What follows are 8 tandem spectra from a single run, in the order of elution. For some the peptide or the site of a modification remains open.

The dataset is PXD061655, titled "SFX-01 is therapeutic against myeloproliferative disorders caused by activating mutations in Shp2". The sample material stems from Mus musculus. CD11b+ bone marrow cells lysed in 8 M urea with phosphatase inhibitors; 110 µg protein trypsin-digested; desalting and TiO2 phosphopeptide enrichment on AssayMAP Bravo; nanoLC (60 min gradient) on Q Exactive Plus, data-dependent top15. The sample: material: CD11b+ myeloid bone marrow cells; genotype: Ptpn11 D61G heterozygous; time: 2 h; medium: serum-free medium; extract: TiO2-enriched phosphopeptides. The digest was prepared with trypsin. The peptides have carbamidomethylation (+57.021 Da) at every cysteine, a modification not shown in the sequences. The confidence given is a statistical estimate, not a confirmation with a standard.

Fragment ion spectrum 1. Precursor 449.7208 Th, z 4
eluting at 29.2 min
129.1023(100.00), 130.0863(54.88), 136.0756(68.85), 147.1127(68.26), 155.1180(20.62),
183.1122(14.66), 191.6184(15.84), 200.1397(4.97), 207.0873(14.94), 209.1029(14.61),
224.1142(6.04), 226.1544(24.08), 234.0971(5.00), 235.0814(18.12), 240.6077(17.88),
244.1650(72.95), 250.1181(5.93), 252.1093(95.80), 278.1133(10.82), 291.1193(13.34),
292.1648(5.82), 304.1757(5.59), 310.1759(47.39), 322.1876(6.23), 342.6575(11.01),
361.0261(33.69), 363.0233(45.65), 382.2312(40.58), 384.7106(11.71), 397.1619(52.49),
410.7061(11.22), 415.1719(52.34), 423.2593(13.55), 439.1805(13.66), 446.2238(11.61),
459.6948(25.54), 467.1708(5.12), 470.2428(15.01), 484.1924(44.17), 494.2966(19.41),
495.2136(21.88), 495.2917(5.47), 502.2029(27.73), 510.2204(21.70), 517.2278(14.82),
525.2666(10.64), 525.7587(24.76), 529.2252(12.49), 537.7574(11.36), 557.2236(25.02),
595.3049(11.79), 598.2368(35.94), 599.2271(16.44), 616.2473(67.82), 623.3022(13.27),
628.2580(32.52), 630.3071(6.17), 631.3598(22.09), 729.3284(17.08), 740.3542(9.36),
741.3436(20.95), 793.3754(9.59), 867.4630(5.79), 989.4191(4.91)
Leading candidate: HNYSNIQGNHHALYK
Confidence in the match: 0.99
PTMs: none
Matched intensity: 58%
Matched peaks: 129.1023 is y1-H2O; 252.1093 is b2; 136.0756 is imm Y; 147.1127 is y1; 616.2473 is b5; 130.0863 is y1-NH3; 397.1619 is b3-H2O; 415.1719 is b3; 310.1759 is y2; 484.1924 is b4-H2O; 598.2368 is b5-H2O; 502.2029 is b4; 525.7587 is y9-NH3 2+; 631.3598 is y5; 494.2966 is y4; 235.0814 is b2-NH3; 729.3284 is b6; 470.2428 is y8 2+; 209.1029 is internal-HA; 423.2593 is y3; 384.7106 is y6 2+; 278.1133 is internal-NY; 322.1876 is internal-HAL; 224.1142 is a2; 250.1181 is internal-NY-CO; 292.1648 is y2-H2O; 234.0971 is b2-H2O

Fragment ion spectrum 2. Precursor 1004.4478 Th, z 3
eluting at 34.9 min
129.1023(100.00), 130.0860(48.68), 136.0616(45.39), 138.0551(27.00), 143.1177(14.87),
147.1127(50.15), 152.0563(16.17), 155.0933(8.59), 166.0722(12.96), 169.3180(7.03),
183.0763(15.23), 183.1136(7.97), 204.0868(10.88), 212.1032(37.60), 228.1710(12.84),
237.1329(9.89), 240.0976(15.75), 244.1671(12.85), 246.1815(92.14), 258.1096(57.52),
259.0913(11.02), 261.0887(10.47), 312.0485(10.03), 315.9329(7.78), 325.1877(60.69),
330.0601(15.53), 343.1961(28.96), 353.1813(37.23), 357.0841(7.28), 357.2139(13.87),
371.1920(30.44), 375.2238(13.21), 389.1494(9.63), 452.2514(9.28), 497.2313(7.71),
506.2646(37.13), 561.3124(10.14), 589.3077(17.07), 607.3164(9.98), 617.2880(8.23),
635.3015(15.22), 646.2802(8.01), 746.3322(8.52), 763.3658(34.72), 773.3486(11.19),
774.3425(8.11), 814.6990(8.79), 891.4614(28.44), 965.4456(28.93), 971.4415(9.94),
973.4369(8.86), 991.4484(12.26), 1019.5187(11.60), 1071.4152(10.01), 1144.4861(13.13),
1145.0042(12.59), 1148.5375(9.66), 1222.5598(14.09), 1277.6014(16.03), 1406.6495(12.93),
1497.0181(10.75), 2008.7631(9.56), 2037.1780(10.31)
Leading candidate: EAGIVHS[Phospho]DAEKEQEEEEQKQEMEVK isolated at M+2
Confidence in the match: 0.90
PTMs: phosphorylation on S7
Matched intensity: 61%
Matched peaks: 129.1023 is y1-H2O; 246.1815 is y2; 258.1096 is b3; 147.1127 is y1; 130.0860 is y1-NH3; 353.1813 is b4-H2O; 506.2646 is y4; 763.3658 is y6; 371.1920 is b4; 343.1961 is a4; 891.4614 is y7; 589.3077 is b6-H2O; 1277.6014 is y10; 240.0976 is b3-H2O; 183.0763 is b2-H2O; 635.3015 is y5; 357.2139 is y3-H2O; 375.2238 is y3; 1406.6495 is y11; 228.1710 is y2-H2O; 991.4484 is b10-H3PO4; 1019.5187 is y8; 259.0913 is internal-EE; 261.0887 is internal-EM; 1071.4152 is b10-H2O; 607.3164 is b6; 237.1329 is internal-VH; 389.1494 is internal-QEM; 452.2514 is b5-H2O; 746.3322 is y6-NH3

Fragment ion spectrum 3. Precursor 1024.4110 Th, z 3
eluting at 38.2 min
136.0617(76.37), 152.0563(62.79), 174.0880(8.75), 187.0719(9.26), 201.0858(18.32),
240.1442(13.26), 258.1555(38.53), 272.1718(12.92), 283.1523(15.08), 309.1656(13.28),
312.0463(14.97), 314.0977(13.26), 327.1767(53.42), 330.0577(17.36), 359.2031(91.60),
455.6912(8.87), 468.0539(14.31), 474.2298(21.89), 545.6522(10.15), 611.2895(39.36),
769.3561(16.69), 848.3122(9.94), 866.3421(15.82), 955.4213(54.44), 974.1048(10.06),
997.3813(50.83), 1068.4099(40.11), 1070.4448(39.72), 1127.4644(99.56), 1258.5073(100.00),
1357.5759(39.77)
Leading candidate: RTS[Phospho]PSEGAMANDESAEVMGDGESAHDSPR isolated at M+1
Confidence in the match: 0.80
Competing matches: RT[Phospho]SPSEGAMANDESAEVMGDGESAHDSPR isolated at M+1 [0.10]
Same sequence; the site is what is uncertain.
Matched peaks (best match): 1258.5073 is y12; 1127.4644 is y11; 359.2031 is y3; 955.4213 is y9; 327.1767 is b3-H3PO4; 997.3813 is b9; 1068.4099 is b10; 1357.5759 is y13; 1070.4448 is y10; 611.2895 is y5; 258.1555 is b2; 474.2298 is y4; 201.0858 is internal-AE; 769.3561 is y7; 866.3421 is b8; 240.1442 is b2-H2O; 272.1718 is y2; 848.3122 is b16-H2O 2+; 187.0719 is internal-EG

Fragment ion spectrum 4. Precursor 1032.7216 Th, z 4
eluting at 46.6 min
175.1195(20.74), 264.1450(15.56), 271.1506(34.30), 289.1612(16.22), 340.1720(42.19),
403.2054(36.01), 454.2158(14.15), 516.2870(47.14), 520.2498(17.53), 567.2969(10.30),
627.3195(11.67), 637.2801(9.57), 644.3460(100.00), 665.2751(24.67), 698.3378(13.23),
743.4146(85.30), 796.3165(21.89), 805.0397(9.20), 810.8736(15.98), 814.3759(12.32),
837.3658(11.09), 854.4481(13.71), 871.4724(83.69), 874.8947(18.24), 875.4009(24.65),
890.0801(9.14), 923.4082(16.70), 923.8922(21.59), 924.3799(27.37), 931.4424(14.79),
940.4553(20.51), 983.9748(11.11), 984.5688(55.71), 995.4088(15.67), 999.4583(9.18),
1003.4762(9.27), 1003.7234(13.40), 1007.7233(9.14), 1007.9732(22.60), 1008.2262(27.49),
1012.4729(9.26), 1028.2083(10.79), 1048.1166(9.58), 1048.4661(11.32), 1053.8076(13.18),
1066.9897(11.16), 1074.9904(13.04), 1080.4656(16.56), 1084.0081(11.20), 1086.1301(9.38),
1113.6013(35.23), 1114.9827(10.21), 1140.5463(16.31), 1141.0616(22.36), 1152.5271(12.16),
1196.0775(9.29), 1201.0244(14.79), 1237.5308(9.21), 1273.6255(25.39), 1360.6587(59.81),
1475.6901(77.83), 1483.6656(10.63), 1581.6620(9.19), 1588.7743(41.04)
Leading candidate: RNS[Phospho]NLMQANQTENHQLAESPGHLDSCELQVQLNNR isolated at M+2
Confidence in the match: 0.99
PTMs: phosphorylation on S3
Matched intensity: 85%
Matched peaks: 644.3460 is y5; 743.4146 is y6; 871.4724 is y7; 1475.6901 is y12; 1360.6587 is y11; 984.5688 is y8; 516.2870 is y4; 340.1720 is b3-H3PO4; 1588.7743 is y13; 403.2054 is y3; 1113.6013 is y9; 271.1506 is b2; 1008.2262 is p-H3PO4 4+ 2nd isotope; 924.3799 is b7; 1273.6255 is y10; 665.2751 is b5; 875.4009 is b15-H3PO4 2+ isotope; 1007.9732 is p-H3PO4 4+ isotope; 796.3165 is b6; 923.8922 is b15 2+; 175.1195 is y1; 940.4553 is y16 2+; 874.8947 is b15-H3PO4 2+; 520.2498 is internal-PGHLD; 1080.4656 is b18 2+; 1140.5463 is y20 2+; 289.1612 is y2; 810.8736 is b14-H3PO4 2+; 995.4088 is b8; 931.4424 is b16-H3PO4 2+; 1201.0244 is b21 2+; 454.2158 is b4-H3PO4; 854.4481 is y7-NH3; 698.3378 is b6-H3PO4; 1074.9904 is b19-H3PO4 2+; 1084.0081 is y19 2+; 983.9748 is y17 2+; 1483.6656 is b13-H3PO4; 567.2969 is b5-H3PO4; 1114.9827 is b19-H2O 2+; 1048.1166 is b27 3+; 637.2801 is a5; 1196.0775 is y21-NH3 2+; 1237.5308 is b10; 1581.6620 is b13; 1007.7233 is p-H3PO4 4+

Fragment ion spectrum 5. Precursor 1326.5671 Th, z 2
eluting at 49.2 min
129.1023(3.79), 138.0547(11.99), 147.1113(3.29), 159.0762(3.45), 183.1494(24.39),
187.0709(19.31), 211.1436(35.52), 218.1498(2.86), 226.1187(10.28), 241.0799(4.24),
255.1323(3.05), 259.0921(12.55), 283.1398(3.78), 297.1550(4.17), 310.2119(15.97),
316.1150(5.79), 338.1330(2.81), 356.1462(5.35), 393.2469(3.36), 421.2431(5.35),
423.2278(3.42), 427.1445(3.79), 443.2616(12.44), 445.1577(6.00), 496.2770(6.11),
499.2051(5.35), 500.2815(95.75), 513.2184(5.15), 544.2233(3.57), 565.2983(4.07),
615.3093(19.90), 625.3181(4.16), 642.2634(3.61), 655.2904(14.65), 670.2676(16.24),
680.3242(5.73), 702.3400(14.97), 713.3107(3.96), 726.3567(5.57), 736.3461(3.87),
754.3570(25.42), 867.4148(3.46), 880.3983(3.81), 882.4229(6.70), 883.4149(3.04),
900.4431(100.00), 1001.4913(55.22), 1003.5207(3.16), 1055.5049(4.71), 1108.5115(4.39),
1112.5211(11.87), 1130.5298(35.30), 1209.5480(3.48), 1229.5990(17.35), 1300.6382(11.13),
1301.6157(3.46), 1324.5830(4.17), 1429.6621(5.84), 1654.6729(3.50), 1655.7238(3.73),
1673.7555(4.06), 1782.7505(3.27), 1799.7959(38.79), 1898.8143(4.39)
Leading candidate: GEEEPLVGS[Phospho]EDEAVETPTSDGPQAK isolated at M+1
Confidence in the match: 0.99
PTMs: phosphorylation on S9
Matched intensity: 84%
Matched peaks: 900.4431 is y9; 500.2815 is y5; 1001.4913 is y10; 1799.7959 is y18-H3PO4; 211.1436 is internal-PL; 1130.5298 is y11; 754.3570 is b7; 183.1494 is internal-PL-CO; 615.3093 is y6; 187.0709 is b2; 1229.5990 is y12; 310.2119 is internal-PLV; 702.3400 is y7; 655.2904 is b6; 259.0921 is internal-EE; 443.2616 is y4; 1112.5211 is y11-H2O; 1300.6382 is y13; 226.1187 is internal-PQ; 882.4229 is y9-H2O; 445.1577 is b4; 1429.6621 is y14; 316.1150 is b3; 356.1462 is internal-EEP; 241.0799 is internal-EE-H2O; 297.1550 is internal-PQA; 1673.7555 is y16; 736.3461 is b7-H2O; 880.3983 is b9-H3PO4; 129.1023 is y1-H2O; 427.1445 is b4-H2O; 283.1398 is internal-GPQ; 1655.7238 is y16-H2O; 159.0762 is a2; 147.1113 is y1; 883.4149 is y9-NH3; 218.1498 is y2; 338.1330 is internal-EEP-H2O

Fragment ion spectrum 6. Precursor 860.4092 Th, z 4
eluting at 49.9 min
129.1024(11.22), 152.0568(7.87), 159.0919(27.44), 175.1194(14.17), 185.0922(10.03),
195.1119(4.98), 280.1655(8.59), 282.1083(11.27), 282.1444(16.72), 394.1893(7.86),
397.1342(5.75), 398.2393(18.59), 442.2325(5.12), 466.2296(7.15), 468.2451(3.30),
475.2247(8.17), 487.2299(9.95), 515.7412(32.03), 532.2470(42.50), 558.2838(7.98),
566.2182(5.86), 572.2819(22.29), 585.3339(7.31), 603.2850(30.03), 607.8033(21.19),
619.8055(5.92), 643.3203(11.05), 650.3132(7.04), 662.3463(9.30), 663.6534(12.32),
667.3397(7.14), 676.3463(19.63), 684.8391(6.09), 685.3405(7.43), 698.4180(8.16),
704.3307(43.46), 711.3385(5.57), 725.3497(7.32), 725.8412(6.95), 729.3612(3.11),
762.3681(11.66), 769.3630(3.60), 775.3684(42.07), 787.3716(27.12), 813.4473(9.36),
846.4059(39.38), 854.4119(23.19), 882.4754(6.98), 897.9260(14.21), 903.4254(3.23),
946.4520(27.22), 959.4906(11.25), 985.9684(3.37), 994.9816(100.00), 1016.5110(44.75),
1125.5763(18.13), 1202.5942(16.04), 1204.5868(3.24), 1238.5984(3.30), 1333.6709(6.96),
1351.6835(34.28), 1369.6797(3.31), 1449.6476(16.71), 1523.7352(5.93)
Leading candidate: KKGDGVLDS[Phospho]PDSGLPPSPSPSHWGLAATAGGGGER isolated at M+1
Confidence in the match: 0.90
Competing matches: KKGDGVLDSPDS[Phospho]GLPPSPSPSHWGLAATAGGGGER isolated at M+1 [0.10]
Same sequence; the site is what is uncertain.
PTMs: phosphorylation on S9
Matched intensity: 69%
Matched peaks (best match): 994.9816 is y21 2+; 1016.5110 is y12; 704.3307 is y8; 532.2470 is y6; 775.3684 is y9; 846.4059 is y10; 1351.6835 is b14-H3PO4; 603.2850 is y7; 159.0919 is imm W; 946.4520 is y20 2+; 854.4119 is y18 2+; 676.3463 is b14-H3PO4 2+; 282.1444 is internal-PPS; 1449.6476 is b14; 1202.5942 is y13; 897.9260 is y19 2+; 175.1194 is y1; 663.6534 is y21 3+; 762.3681 is y16 2+; 959.4906 is y11; 129.1024 is b2 2+; 185.0922 is internal-PS; 813.4473 is b8; 475.2247 is y5; 698.4180 is b7; 585.3339 is b6; 466.2296 is internal-PPSPS; 882.4754 is b9-H3PO4; 1523.7352 is y16; 619.8055 is b13-H3PO4 2+; 195.1119 is internal-PP; 985.9684 is y21-H2O 2+; 1238.5984 is b13-H3PO4

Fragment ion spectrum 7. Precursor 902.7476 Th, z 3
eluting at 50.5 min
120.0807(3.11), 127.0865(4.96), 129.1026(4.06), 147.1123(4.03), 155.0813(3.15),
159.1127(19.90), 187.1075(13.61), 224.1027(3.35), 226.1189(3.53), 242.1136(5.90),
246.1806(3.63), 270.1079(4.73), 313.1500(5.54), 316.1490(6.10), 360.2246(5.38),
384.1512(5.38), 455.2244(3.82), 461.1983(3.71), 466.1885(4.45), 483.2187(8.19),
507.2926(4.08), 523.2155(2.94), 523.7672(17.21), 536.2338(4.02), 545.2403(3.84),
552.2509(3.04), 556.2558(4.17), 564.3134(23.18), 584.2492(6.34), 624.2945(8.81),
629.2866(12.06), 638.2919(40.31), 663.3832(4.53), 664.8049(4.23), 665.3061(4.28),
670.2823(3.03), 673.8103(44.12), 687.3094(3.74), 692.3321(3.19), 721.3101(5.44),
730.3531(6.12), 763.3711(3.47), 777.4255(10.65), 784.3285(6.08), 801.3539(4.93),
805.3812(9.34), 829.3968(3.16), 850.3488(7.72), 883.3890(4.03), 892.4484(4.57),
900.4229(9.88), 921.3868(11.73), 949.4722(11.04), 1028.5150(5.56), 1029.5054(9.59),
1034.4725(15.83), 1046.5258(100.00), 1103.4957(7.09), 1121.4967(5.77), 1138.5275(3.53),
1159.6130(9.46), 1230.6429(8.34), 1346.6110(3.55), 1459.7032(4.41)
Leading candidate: no peptide assigned

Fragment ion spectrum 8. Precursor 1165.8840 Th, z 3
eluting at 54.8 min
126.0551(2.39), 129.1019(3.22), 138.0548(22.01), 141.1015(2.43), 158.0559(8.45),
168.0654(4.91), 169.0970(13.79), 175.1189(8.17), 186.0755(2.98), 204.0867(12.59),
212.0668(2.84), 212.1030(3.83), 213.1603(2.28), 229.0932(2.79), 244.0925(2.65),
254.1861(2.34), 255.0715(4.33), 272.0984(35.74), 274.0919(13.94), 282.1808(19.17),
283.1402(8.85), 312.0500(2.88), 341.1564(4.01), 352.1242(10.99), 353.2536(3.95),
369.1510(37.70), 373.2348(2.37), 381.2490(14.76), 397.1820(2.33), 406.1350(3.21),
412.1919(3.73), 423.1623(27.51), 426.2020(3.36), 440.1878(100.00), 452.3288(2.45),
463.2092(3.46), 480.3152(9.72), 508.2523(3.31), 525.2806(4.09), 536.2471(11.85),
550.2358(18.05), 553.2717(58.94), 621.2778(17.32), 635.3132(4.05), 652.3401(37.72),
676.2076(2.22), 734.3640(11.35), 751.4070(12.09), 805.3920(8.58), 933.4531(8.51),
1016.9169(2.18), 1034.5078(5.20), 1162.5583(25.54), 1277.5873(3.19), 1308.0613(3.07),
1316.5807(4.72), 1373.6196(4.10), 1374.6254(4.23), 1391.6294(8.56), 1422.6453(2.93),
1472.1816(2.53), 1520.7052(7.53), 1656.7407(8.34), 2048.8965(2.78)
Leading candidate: [Carbamyl]-NNPAIVVIGNNGQINYDHQNDGATQALASCQR
Confidence in the match: 0.90
PTMs: carbamylation on the N-terminus
Matched intensity: 85%
Matched peaks: 440.1878 is b4; 553.2717 is b5; 652.3401 is b6; 369.1510 is b3; 272.0984 is b2; 423.1623 is b4-NH3; 1162.5583 is y11; 282.1808 is internal-PAI; 550.2358 is y4; 621.2778 is y5; 381.2490 is internal-PAIV; 169.0970 is internal-PA; 751.4070 is b7; 536.2471 is b5-NH3; 734.3640 is y6; 352.1242 is b3-NH3; 480.3152 is internal-PAIVV; 283.1402 is internal-NPA; 805.3920 is y7; 1391.6294 is y13; 933.4531 is y8; 158.0559 is b1; 1656.7407 is y15; 175.1189 is y1; 1034.5078 is y9; 1316.5807 is y24 2+; 255.0715 is b2-NH3; 1374.6254 is y13-H2O isotope; 1373.6196 is y13-H2O; 525.2806 is a5; 635.3132 is b6-NH3; 341.1564 is a3; 212.1030 is internal-NP; 412.1919 is a4; 463.2092 is y3; 1277.5873 is y12; 1308.0613 is y24-NH3 2+; 1422.6453 is y26 2+; 229.0932 is internal-NN; 2048.8965 is y18; 244.0925 is internal-DGA; 1472.1816 is y27 2+; 141.1015 is internal-PA-CO; 213.1603 is internal-IV